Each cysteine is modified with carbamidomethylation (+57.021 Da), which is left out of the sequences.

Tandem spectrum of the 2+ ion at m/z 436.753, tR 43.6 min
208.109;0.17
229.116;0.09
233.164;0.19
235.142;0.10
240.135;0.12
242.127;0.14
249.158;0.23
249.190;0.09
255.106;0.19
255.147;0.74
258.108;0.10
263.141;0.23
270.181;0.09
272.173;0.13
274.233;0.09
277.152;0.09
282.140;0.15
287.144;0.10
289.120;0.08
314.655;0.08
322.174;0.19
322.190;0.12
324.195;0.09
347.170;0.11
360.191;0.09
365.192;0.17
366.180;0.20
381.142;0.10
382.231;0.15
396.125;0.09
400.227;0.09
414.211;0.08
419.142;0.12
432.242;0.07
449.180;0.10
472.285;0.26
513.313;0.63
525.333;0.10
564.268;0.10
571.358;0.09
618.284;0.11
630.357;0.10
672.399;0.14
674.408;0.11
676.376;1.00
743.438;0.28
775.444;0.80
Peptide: PVYLQPR 0.99
Mods: none; Formula: C41H65N11O10; Share of listed intensity explained: 48%; Backbone bonds with an ion: 5 of 6; Residues the ladder does not order: P6-R7
Assigned peaks:
208.109;0.17 ?
229.116;0.09 ?
233.164;0.19 ?
235.142;0.10 int VY-28
240.135;0.12 ?
242.127;0.14 ?
249.158;0.23 int YL-28
249.190;0.09 ?
255.106;0.19 ?
255.147;0.74 y2-17
258.108;0.10 ?
263.141;0.23 int VY
270.181;0.09 ?
272.173;0.13 y2
274.233;0.09 ?
277.152;0.09 int YL
282.140;0.15 ?
287.144;0.10 ?
289.120;0.08 ?
314.655;0.08 ?
322.174;0.19 ?
322.190;0.12 ?
324.195;0.09 ?
347.170;0.11 ?
360.191;0.09 b3
365.192;0.17 ?
366.180;0.20 ?
381.142;0.10 ?
382.231;0.15 ?
396.125;0.09 ?
400.227;0.09 y3
414.211;0.08 ?
419.142;0.12 ?
432.242;0.07 ?
449.180;0.10 ?
472.285;0.26 ?
513.313;0.63 y4
525.333;0.10 ?
564.268;0.10 ?
571.358;0.09 ?
618.284;0.11 ?
630.357;0.10 ?
672.399;0.14 ?
674.408;0.11 ?
676.376;1.00 y5
743.438;0.28 ?
775.444;0.80 y6

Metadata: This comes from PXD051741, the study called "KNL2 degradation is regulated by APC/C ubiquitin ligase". Species of origin: Arabidopsis thaliana. The sample: extract: IgG bead affinity purification, in-gel tryptic digest. The proteins had been digested by trypsin. Which instrument? maXis.